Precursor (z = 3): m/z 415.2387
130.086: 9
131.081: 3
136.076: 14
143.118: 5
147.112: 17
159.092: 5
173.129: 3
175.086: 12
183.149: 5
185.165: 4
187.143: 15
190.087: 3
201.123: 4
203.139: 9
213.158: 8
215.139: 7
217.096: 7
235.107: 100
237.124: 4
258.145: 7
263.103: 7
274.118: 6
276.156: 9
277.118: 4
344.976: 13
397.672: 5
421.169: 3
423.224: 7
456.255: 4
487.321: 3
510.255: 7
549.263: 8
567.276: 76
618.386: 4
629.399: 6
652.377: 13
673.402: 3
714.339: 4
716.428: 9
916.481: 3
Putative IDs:
* LTITYPVTAHK | high
Theoretical neutral mass: 1242.6972 Da
Cleavages seen: 5 of 10
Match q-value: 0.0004
Neutral mass: 1242.694 Da
Peak assignments: y(1) 147.112, a(2) 187.143, immonium Y 136.076, y(6) 652.377, y(1)-NH3 130.086, b(2) 215.139, y(4) 456.255, y(8) 916.481

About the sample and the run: Species: Cricetulus griseus. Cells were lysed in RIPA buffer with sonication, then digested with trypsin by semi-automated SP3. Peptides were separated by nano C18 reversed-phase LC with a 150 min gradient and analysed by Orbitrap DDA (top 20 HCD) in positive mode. Sample conditions: strain: CHO-K1 (monoclonal antibody producing); material: cells; medium: SFM-II; treatment: 37 °C (no shift). The proteins underwent trypsin digestion. Instrument = Orbitrap Eclipse; fragmentation = HCD.